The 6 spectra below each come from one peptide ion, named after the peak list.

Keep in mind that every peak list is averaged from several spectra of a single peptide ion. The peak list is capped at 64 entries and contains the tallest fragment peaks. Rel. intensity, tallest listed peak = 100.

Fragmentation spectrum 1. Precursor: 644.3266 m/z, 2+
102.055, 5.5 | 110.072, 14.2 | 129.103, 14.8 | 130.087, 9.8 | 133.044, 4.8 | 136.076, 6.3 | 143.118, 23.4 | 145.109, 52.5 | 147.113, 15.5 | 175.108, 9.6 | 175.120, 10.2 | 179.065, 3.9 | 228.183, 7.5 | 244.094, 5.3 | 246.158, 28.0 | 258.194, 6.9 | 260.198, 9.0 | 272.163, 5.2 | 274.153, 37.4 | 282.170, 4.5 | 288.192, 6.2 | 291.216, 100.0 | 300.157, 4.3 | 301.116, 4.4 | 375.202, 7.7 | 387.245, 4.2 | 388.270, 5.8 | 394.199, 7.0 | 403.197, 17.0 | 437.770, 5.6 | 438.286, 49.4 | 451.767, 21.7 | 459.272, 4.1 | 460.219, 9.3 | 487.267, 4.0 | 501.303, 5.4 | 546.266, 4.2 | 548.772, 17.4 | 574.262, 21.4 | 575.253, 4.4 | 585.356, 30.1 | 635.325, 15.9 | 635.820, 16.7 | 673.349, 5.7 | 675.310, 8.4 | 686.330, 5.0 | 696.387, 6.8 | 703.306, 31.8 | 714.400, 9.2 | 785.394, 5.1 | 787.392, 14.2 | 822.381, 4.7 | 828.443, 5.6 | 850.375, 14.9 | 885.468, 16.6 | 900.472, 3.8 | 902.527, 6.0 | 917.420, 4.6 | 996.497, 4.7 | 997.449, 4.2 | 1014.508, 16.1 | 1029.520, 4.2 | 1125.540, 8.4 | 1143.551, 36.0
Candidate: [+144.1021]-EEGNEFFK[+144.1021] [almost certain, 99%]
Mods: an iTRAQ 4-plex tag on the N-terminus and an iTRAQ 4-plex tag on K8
Bonds covered: 7 of 7
Residues the ladder does not order: none
Peak assignments:
102.055, 5.5 [immonium E] | 110.072, 14.2 [unassigned] | 129.103, 14.8 [unassigned] | 130.087, 9.8 [unassigned] | 133.044, 4.8 [unassigned] | 136.076, 6.3 [unassigned] | 143.118, 23.4 [unassigned] | 145.109, 52.5 [tag ion] | 147.113, 15.5 [unassigned] | 175.108, 9.6 [unassigned] | 175.120, 10.2 [unassigned] | 179.065, 3.9 [unassigned] | 228.183, 7.5 [unassigned] | 244.094, 5.3 [internal NE] | 246.158, 28.0 [a(1)] | 258.194, 6.9 [unassigned] | 260.198, 9.0 [unassigned] | 272.163, 5.2 [unassigned] | 274.153, 37.4 [b(1)] | 282.170, 4.5 [unassigned] | 288.192, 6.2 [unassigned] | 291.216, 100.0 [y(1)] | 300.157, 4.3 [unassigned] | 301.116, 4.4 [internal EGN] | 375.202, 7.7 [a(2)] | 387.245, 4.2 [unassigned] | 388.270, 5.8 [unassigned] | 394.199, 7.0 [unassigned] | 403.197, 17.0 [b(2)] | 437.770, 5.6 [unassigned] | 438.286, 49.4 [y(2)] | 451.767, 21.7 [unassigned] | 459.272, 4.1 [unassigned] | 460.219, 9.3 [b(3)] | 487.267, 4.0 [unassigned] | 501.303, 5.4 [unassigned] | 546.266, 4.2 [a(4)] | 548.772, 17.4 [unassigned] | 574.262, 21.4 [b(4)] | 575.253, 4.4 [unassigned] | 585.356, 30.1 [y(3)] | 635.325, 15.9 [parent-H2O²⁺] | 635.820, 16.7 [parent-NH3²⁺] | 673.349, 5.7 [unassigned] | 675.310, 8.4 [a(5)] | 686.330, 5.0 [unassigned] | 696.387, 6.8 [y(4)-H2O] | 703.306, 31.8 [b(5)] | 714.400, 9.2 [y(4)] | 785.394, 5.1 [unassigned] | 787.392, 14.2 [unassigned] | 822.381, 4.7 [a(6)] | 828.443, 5.6 [y(5)] | 850.375, 14.9 [b(6)] | 885.468, 16.6 [y(6)] | 900.472, 3.8 [unassigned] | 902.527, 6.0 [unassigned] | 917.420, 4.6 [unassigned] | 996.497, 4.7 [y(7)-H2O] | 997.449, 4.2 [b(7)] | 1014.508, 16.1 [y(7)] | 1029.520, 4.2 [unassigned] | 1125.540, 8.4 [unassigned] | 1143.551, 36.0 [unassigned]

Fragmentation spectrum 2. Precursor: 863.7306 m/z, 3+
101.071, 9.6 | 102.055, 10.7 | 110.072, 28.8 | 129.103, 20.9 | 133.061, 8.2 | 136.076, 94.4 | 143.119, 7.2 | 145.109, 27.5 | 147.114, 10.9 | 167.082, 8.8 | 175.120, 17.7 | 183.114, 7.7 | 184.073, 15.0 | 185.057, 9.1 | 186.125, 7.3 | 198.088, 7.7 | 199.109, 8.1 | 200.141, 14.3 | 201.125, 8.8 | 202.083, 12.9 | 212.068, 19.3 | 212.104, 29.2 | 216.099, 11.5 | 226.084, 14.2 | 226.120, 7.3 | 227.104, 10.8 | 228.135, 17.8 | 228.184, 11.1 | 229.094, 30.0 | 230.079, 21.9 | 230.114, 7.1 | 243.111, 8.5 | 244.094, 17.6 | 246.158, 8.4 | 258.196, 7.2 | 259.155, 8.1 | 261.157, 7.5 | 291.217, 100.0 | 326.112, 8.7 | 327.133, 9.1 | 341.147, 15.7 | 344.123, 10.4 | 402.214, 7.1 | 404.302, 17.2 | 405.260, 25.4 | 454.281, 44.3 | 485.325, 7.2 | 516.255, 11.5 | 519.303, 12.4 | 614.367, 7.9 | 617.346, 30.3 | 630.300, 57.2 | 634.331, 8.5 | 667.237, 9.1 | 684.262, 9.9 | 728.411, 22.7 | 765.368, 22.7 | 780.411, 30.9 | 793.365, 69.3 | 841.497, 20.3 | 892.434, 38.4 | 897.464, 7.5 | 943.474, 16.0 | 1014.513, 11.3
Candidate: [+144.1021]-EQNNYVPNENNDAYYYYK[+144.1021] [almost certain, 99%]
Mods: an iTRAQ 4-plex tag on the N-terminus and an iTRAQ 4-plex tag on K18
Bonds covered: 11 of 17
Residues the ladder does not order: E1-Q2, P7-D12
Peak assignments:
101.071, 9.6 [immonium Q] | 102.055, 10.7 [immonium E] | 110.072, 28.8 [unassigned] | 129.103, 20.9 [unassigned] | 133.061, 8.2 [unassigned] | 136.076, 94.4 [immonium Y] | 143.119, 7.2 [unassigned] | 145.109, 27.5 [tag ion] | 147.114, 10.9 [unassigned] | 167.082, 8.8 [unassigned] | 175.120, 17.7 [unassigned] | 183.114, 7.7 [unassigned] | 184.073, 15.0 [unassigned] | 185.057, 9.1 [unassigned] | 186.125, 7.3 [unassigned] | 198.088, 7.7 [unassigned] | 199.109, 8.1 [unassigned] | 200.141, 14.3 [unassigned] | 201.125, 8.8 [unassigned] | 202.083, 12.9 [internal ND-CO] | 212.068, 19.3 [unassigned] | 212.104, 29.2 [internal PN] | 216.099, 11.5 [internal NE-CO] | 226.084, 14.2 [internal NE-H2O] | 226.120, 7.3 [unassigned] | 227.104, 10.8 [unassigned] | 228.135, 17.8 [unassigned] | 228.184, 11.1 [unassigned] | 229.094, 30.0 [internal NN] | 230.079, 21.9 [internal ND] | 230.114, 7.1 [unassigned] | 243.111, 8.5 [internal QN] | 244.094, 17.6 [internal NE] | 246.158, 8.4 [a(1)] | 258.196, 7.2 [unassigned] | 259.155, 8.1 [unassigned] | 261.157, 7.5 [unassigned] | 291.217, 100.0 [y(1)] | 326.112, 8.7 [unassigned] | 327.133, 9.1 [internal YY] | 341.147, 15.7 [internal PNE] | 344.123, 10.4 [internal NND] | 402.214, 7.1 [b(2)] | 404.302, 17.2 [unassigned] | 405.260, 25.4 [unassigned] | 454.281, 44.3 [y(2)] | 485.325, 7.2 [unassigned] | 516.255, 11.5 [b(3)] | 519.303, 12.4 [unassigned] | 614.367, 7.9 [unassigned] | 617.346, 30.3 [y(3)] | 630.300, 57.2 [b(4)] | 634.331, 8.5 [unassigned] | 667.237, 9.1 [unassigned] | 684.262, 9.9 [internal PNENND] | 728.411, 22.7 [unassigned] | 765.368, 22.7 [a(5)] | 780.411, 30.9 [y(4)] | 793.365, 69.3 [b(5)] | 841.497, 20.3 [unassigned] | 892.434, 38.4 [b(6)] | 897.464, 7.5 [unassigned] | 943.474, 16.0 [y(5)] | 1014.513, 11.3 [y(6)]

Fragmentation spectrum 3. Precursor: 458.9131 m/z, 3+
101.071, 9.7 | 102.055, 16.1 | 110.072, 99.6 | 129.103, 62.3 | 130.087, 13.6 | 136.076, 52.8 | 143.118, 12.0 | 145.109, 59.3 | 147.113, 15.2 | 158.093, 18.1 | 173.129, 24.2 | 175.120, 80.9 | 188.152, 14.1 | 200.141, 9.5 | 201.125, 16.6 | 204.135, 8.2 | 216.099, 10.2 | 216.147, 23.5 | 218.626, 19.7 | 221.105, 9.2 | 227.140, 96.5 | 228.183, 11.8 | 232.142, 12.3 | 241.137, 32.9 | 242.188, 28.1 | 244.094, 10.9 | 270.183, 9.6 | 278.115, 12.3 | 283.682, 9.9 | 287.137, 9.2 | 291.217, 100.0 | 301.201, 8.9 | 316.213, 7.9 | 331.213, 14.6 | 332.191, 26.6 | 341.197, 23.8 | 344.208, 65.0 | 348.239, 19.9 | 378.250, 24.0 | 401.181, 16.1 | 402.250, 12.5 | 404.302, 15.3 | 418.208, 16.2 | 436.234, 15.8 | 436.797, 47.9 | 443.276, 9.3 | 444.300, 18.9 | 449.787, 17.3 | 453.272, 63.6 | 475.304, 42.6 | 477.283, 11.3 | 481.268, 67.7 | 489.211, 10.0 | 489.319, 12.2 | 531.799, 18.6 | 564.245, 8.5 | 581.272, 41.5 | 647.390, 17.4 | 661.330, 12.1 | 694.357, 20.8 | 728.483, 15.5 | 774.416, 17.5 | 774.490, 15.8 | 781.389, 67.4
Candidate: [+144.1021]-AQHISIYNER [almost certain, 99%]
Mods: an iTRAQ 4-plex tag on the N-terminus
Bonds covered: 8 of 9
Residues the ladder does not order: N8-E9
Peak assignments:
101.071, 9.7 [immonium Q] | 102.055, 16.1 [immonium E] | 110.072, 99.6 [immonium H] | 129.103, 62.3 [unassigned] | 130.087, 13.6 [unassigned] | 136.076, 52.8 [immonium Y] | 143.118, 12.0 [unassigned] | 145.109, 59.3 [tag ion] | 147.113, 15.2 [unassigned] | 158.093, 18.1 [y(1)-NH3] | 173.129, 24.2 [internal IS-CO] | 175.120, 80.9 [y(1)] | 188.152, 14.1 [a(1)] | 200.141, 9.5 [unassigned] | 201.125, 16.6 [internal IS] | 204.135, 8.2 [unassigned] | 216.099, 10.2 [internal NE-CO] | 216.147, 23.5 [b(1)] | 218.626, 19.7 [unassigned] | 221.105, 9.2 [unassigned] | 227.140, 96.5 [unassigned] | 228.183, 11.8 [unassigned] | 232.142, 12.3 [unassigned] | 241.137, 32.9 [b(3)²⁺] | 242.188, 28.1 [unassigned] | 244.094, 10.9 [internal NE] | 270.183, 9.6 [unassigned] | 278.115, 12.3 [internal YN] | 283.682, 9.9 [unassigned] | 287.137, 9.2 [y(2)-NH3] | 291.217, 100.0 [unassigned] | 301.201, 8.9 [unassigned] | 316.213, 7.9 [a(2)] | 331.213, 14.6 [unassigned] | 332.191, 26.6 [b(5)-H2O²⁺] | 341.197, 23.8 [b(5)²⁺] | 344.208, 65.0 [b(2)] | 348.239, 19.9 [unassigned] | 378.250, 24.0 [unassigned] | 401.181, 16.1 [y(3)-NH3] | 402.250, 12.5 [unassigned] | 404.302, 15.3 [unassigned] | 418.208, 16.2 [y(3)] | 436.234, 15.8 [unassigned] | 436.797, 47.9 [unassigned] | 443.276, 9.3 [unassigned] | 444.300, 18.9 [unassigned] | 449.787, 17.3 [unassigned] | 453.272, 63.6 [a(3)] | 475.304, 42.6 [unassigned] | 477.283, 11.3 [unassigned] | 481.268, 67.7 [b(3)] | 489.211, 10.0 [unassigned] | 489.319, 12.2 [unassigned] | 531.799, 18.6 [unassigned] | 564.245, 8.5 [y(4)-NH3] | 581.272, 41.5 [y(4)] | 647.390, 17.4 [unassigned] | 661.330, 12.1 [unassigned] | 694.357, 20.8 [y(5)] | 728.483, 15.5 [unassigned] | 774.416, 17.5 [unassigned] | 774.490, 15.8 [unassigned] | 781.389, 67.4 [y(6)]

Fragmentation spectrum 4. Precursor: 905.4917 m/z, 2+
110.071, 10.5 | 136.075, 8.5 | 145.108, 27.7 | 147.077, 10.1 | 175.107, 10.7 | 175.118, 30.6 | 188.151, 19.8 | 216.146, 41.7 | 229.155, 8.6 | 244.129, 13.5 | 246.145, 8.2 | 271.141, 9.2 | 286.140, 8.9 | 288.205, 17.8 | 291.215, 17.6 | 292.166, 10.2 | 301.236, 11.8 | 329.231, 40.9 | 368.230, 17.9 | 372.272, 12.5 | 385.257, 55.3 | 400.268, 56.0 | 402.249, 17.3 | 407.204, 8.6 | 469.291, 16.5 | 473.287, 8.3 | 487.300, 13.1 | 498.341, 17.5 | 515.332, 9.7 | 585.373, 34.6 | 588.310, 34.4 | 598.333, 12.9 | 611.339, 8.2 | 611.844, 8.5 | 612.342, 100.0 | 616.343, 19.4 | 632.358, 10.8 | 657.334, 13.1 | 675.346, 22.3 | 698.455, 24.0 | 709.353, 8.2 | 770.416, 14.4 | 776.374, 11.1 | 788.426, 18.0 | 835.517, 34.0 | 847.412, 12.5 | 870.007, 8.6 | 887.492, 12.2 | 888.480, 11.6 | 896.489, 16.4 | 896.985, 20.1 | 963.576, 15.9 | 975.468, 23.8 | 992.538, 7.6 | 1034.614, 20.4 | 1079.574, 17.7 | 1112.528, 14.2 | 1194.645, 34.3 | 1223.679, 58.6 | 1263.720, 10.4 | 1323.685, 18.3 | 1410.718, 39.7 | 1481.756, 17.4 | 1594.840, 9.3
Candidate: [+144.1021]-ALASEC[+57.0215]AQHLSLPLR [almost certain, 99%]
Mods: an iTRAQ 4-plex tag on the N-terminus and carbamidomethylation on C6
Bonds covered: 14 of 14
Residues the ladder does not order: none
Peak assignments:
110.071, 10.5 [immonium H] | 136.075, 8.5 [unassigned] | 145.108, 27.7 [tag ion] | 147.077, 10.1 [unassigned] | 175.107, 10.7 [unassigned] | 175.118, 30.6 [y(1)] | 188.151, 19.8 [a(1)] | 216.146, 41.7 [b(1)] | 229.155, 8.6 [unassigned] | 244.129, 13.5 [unassigned] | 246.145, 8.2 [unassigned] | 271.141, 9.2 [unassigned] | 286.140, 8.9 [unassigned] | 288.205, 17.8 [y(2)] | 291.215, 17.6 [unassigned] | 292.166, 10.2 [unassigned] | 301.236, 11.8 [a(2)] | 329.231, 40.9 [b(2)] | 368.230, 17.9 [y(3)-NH3] | 372.272, 12.5 [a(3)] | 385.257, 55.3 [y(3)] | 400.268, 56.0 [b(3)] | 402.249, 17.3 [unassigned] | 407.204, 8.6 [unassigned] | 469.291, 16.5 [b(4)-H2O] | 473.287, 8.3 [y(8)-H2O²⁺] | 487.300, 13.1 [b(4)] | 498.341, 17.5 [y(4)] | 515.332, 9.7 [unassigned] | 585.373, 34.6 [y(5)] | 588.310, 34.4 [unassigned] | 598.333, 12.9 [b(5)-H2O] | 611.339, 8.2 [unassigned] | 611.844, 8.5 [unassigned] | 612.342, 100.0 [unassigned] | 616.343, 19.4 [b(5)] | 632.358, 10.8 [unassigned] | 657.334, 13.1 [unassigned] | 675.346, 22.3 [unassigned] | 698.455, 24.0 [y(6)] | 709.353, 8.2 [unassigned] | 770.416, 14.4 [unassigned] | 776.374, 11.1 [b(6)] | 788.426, 18.0 [unassigned] | 835.517, 34.0 [y(7)] | 847.412, 12.5 [b(7)] | 870.007, 8.6 [unassigned] | 887.492, 12.2 [unassigned] | 888.480, 11.6 [unassigned] | 896.489, 16.4 [parent-H2O²⁺] | 896.985, 20.1 [parent-NH3²⁺] | 963.576, 15.9 [y(8)] | 975.468, 23.8 [b(8)] | 992.538, 7.6 [unassigned] | 1034.614, 20.4 [y(9)] | 1079.574, 17.7 [unassigned] | 1112.528, 14.2 [b(9)] | 1194.645, 34.3 [y(10)] | 1223.679, 58.6 [unassigned] | 1263.720, 10.4 [unassigned] | 1323.685, 18.3 [y(11)] | 1410.718, 39.7 [y(12)] | 1481.756, 17.4 [y(13)] | 1594.840, 9.3 [y(14)]

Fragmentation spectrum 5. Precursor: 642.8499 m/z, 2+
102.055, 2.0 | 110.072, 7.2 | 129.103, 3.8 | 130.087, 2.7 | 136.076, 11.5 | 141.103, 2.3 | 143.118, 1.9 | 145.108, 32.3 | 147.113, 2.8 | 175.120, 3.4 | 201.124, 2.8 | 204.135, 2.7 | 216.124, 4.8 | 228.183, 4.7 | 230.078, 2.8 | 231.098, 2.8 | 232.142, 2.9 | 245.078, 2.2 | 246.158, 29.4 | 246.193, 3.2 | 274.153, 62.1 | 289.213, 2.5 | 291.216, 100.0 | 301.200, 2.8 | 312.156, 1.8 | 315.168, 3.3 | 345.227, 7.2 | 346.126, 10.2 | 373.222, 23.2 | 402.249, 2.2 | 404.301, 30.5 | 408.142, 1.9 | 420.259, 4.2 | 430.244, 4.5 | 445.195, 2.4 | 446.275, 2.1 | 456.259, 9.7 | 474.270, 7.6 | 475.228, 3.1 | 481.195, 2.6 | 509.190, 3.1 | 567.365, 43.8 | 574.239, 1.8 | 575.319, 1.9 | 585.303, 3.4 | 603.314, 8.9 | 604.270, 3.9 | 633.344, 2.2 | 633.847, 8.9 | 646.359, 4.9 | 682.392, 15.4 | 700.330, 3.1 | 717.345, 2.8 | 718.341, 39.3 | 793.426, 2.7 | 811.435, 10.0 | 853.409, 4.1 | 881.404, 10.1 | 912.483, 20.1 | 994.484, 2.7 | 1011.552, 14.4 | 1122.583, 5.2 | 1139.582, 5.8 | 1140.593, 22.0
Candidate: [+144.1021]-EVTEDYIK[+144.1021] [almost certain, 99%]
Mods: an iTRAQ 4-plex tag on the N-terminus and an iTRAQ 4-plex tag on K8
Bonds covered: 7 of 7
Residues the ladder does not order: none
Peak assignments:
102.055, 2.0 [immonium E] | 110.072, 7.2 [unassigned] | 129.103, 3.8 [unassigned] | 130.087, 2.7 [unassigned] | 136.076, 11.5 [immonium Y] | 141.103, 2.3 [unassigned] | 143.118, 1.9 [unassigned] | 145.108, 32.3 [tag ion] | 147.113, 2.8 [unassigned] | 175.120, 3.4 [unassigned] | 201.124, 2.8 [internal VT] | 204.135, 2.7 [unassigned] | 216.124, 4.8 [unassigned] | 228.183, 4.7 [unassigned] | 230.078, 2.8 [unassigned] | 231.098, 2.8 [internal TE] | 232.142, 2.9 [unassigned] | 245.078, 2.2 [internal ED] | 246.158, 29.4 [a(1)] | 246.193, 3.2 [unassigned] | 274.153, 62.1 [b(1)] | 289.213, 2.5 [unassigned] | 291.216, 100.0 [y(1)] | 301.200, 2.8 [unassigned] | 312.156, 1.8 [unassigned] | 315.168, 3.3 [unassigned] | 345.227, 7.2 [a(2)] | 346.126, 10.2 [internal TED] | 373.222, 23.2 [b(2)] | 402.249, 2.2 [unassigned] | 404.301, 30.5 [y(2)] | 408.142, 1.9 [internal EDY] | 420.259, 4.2 [unassigned] | 430.244, 4.5 [unassigned] | 445.195, 2.4 [internal VTED] | 446.275, 2.1 [a(3)] | 456.259, 9.7 [b(3)-H2O] | 474.270, 7.6 [b(3)] | 475.228, 3.1 [unassigned] | 481.195, 2.6 [unassigned] | 509.190, 3.1 [internal TEDY] | 567.365, 43.8 [y(3)] | 574.239, 1.8 [unassigned] | 575.319, 1.9 [a(4)] | 585.303, 3.4 [b(4)-H2O] | 603.314, 8.9 [b(4)] | 604.270, 3.9 [unassigned] | 633.344, 2.2 [unassigned] | 633.847, 8.9 [parent-H2O²⁺] | 646.359, 4.9 [unassigned] | 682.392, 15.4 [y(4)] | 700.330, 3.1 [b(5)-H2O] | 717.345, 2.8 [unassigned] | 718.341, 39.3 [b(5)] | 793.426, 2.7 [y(5)-H2O] | 811.435, 10.0 [y(5)] | 853.409, 4.1 [a(6)] | 881.404, 10.1 [b(6)] | 912.483, 20.1 [y(6)] | 994.484, 2.7 [b(7)] | 1011.552, 14.4 [y(7)] | 1122.583, 5.2 [unassigned] | 1139.582, 5.8 [unassigned] | 1140.593, 22.0 [unassigned]

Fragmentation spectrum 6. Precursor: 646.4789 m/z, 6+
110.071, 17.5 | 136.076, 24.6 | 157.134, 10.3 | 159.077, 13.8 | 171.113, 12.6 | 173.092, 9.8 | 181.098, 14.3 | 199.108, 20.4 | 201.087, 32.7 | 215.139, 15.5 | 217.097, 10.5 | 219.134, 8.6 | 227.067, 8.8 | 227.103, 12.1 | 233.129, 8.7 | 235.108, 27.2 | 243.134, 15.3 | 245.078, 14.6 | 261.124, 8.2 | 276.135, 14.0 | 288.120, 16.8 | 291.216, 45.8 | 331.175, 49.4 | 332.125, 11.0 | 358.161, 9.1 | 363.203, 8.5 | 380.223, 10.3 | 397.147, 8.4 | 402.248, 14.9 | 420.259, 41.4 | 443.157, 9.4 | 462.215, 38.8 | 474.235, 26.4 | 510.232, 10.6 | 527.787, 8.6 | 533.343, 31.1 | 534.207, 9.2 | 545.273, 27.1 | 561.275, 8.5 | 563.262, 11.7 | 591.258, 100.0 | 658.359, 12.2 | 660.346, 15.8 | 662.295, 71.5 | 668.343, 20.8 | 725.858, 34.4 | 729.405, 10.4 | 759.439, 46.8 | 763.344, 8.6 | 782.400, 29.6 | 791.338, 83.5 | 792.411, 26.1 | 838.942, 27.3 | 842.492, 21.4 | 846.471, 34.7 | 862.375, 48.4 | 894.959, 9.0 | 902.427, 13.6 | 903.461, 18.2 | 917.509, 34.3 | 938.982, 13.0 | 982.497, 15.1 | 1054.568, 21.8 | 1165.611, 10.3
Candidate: [+144.1021]-ADMEAEAPTFQALEDFSAELIDSGHHASPEIEK[+144.1021] [almost certain, 99%]
Mods: an iTRAQ 4-plex tag on the N-terminus and an iTRAQ 4-plex tag on K33
Bonds covered: 20 of 32
Residues the ladder does not order: A1-D2, P8-F16, S23-H25, P29-E30
Peak assignments:
110.071, 17.5 [immonium H] | 136.076, 24.6 [unassigned] | 157.134, 10.3 [unassigned] | 159.077, 13.8 [internal SA] | 171.113, 12.6 [internal PT-CO] | 173.092, 9.8 [internal EA-CO] | 181.098, 14.3 [internal PT-H2O] | 199.108, 20.4 [internal PT] | 201.087, 32.7 [internal EA] | 215.139, 15.5 [internal LE-CO] | 217.097, 10.5 [internal FS-H2O] | 219.134, 8.6 [unassigned] | 227.067, 8.8 [internal ED-H2O] | 227.103, 12.1 [internal PE] | 233.129, 8.7 [unassigned] | 235.108, 27.2 [internal FS] | 243.134, 15.3 [internal LE] | 245.078, 14.6 [internal ED] | 261.124, 8.2 [unassigned] | 276.135, 14.0 [internal FQ] | 288.120, 16.8 [internal SAE] | 291.216, 45.8 [y(1)] | 331.175, 49.4 [b(2)] | 332.125, 11.0 [internal MEA] | 358.161, 9.1 [internal LED] | 363.203, 8.5 [unassigned] | 380.223, 10.3 [y(5)²⁺] | 397.147, 8.4 [internal DSGH] | 402.248, 14.9 [y(2)-H2O] | 420.259, 41.4 [y(2)] | 443.157, 9.4 [unassigned] | 462.215, 38.8 [b(3)] | 474.235, 26.4 [internal PTFQ] | 510.232, 10.6 [unassigned] | 527.787, 8.6 [y(8)²⁺] | 533.343, 31.1 [y(3)] | 534.207, 9.2 [unassigned] | 545.273, 27.1 [internal PTFQA] | 561.275, 8.5 [unassigned] | 563.262, 11.7 [a(4)] | 591.258, 100.0 [b(4)] | 658.359, 12.2 [internal PTFQAL] | 660.346, 15.8 [unassigned] | 662.295, 71.5 [b(5)] | 668.343, 20.8 [y(11)²⁺] | 725.858, 34.4 [y(12)²⁺] | 729.405, 10.4 [unassigned] | 759.439, 46.8 [y(5)] | 763.344, 8.6 [a(6)] | 782.400, 29.6 [y(13)²⁺] | 791.338, 83.5 [b(6)] | 792.411, 26.1 [unassigned] | 838.942, 27.3 [y(14)²⁺] | 842.492, 21.4 [unassigned] | 846.471, 34.7 [y(6)] | 862.375, 48.4 [b(7)] | 894.959, 9.0 [y(15)-NH3²⁺] | 902.427, 13.6 [unassigned] | 903.461, 18.2 [y(15)²⁺] | 917.509, 34.3 [y(7)] | 938.982, 13.0 [y(16)²⁺] | 982.497, 15.1 [y(17)²⁺] | 1054.568, 21.8 [y(8)] | 1165.611, 10.3 [unassigned]

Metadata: In terms of species, the sample is from Plasmodium falciparum. Acquired with HCD fragmentation.